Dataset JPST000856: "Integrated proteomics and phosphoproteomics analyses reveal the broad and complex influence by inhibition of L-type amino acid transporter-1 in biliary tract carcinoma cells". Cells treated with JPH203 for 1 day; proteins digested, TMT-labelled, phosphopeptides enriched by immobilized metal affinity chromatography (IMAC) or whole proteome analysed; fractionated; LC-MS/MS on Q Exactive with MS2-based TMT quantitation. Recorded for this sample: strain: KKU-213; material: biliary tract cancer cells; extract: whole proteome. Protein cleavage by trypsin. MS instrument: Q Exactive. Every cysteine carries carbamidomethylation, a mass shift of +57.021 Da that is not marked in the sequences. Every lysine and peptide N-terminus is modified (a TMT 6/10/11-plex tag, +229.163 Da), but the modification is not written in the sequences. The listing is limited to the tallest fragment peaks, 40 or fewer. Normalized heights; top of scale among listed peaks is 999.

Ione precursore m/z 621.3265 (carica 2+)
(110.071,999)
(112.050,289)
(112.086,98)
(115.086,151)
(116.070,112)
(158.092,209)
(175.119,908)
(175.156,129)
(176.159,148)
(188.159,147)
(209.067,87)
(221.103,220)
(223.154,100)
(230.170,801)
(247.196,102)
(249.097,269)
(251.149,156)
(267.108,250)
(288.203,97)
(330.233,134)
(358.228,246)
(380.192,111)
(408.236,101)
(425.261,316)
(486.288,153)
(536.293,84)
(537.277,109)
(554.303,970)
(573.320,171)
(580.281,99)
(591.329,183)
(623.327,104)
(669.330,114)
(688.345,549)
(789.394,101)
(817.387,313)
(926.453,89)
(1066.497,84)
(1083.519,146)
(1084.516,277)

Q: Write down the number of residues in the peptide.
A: It has 8 residues.

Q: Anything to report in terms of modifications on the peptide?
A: Yes - deamidation on N4.

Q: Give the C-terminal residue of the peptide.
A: That is arginine (R).

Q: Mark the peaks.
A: y1 +R (175.12) | y2 +L (288.20) | y3 +H (425.26) | y4 +E (554.30) | y5 +N[Deamidated] (669.33) | b1 +Q (358.23) | b2 +Q (486.29) | b3 +S (573.32) | b4 +N[Deamidated] (688.35) | b5 +E (817.39) | y1-NH3 (158.09) | y3-NH3 (408.24) | y4-H2O (536.29) | y4-NH3 (537.28) | a1 (330.23) | a5 (789.39) | int HL-CO (223.15) | int EH-H2O (249.10) | int HL (251.15) | int EH (267.11) | int EHL (380.19) | H immonium (110.07) | R-NH3 immonium (112.09) | whole tag (230.17)

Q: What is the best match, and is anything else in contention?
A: QQSN[Deamidated]EHLR 99%

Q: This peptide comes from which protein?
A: Alpha-actinin-4 (ACTN4, O43707), residues 644 to 651.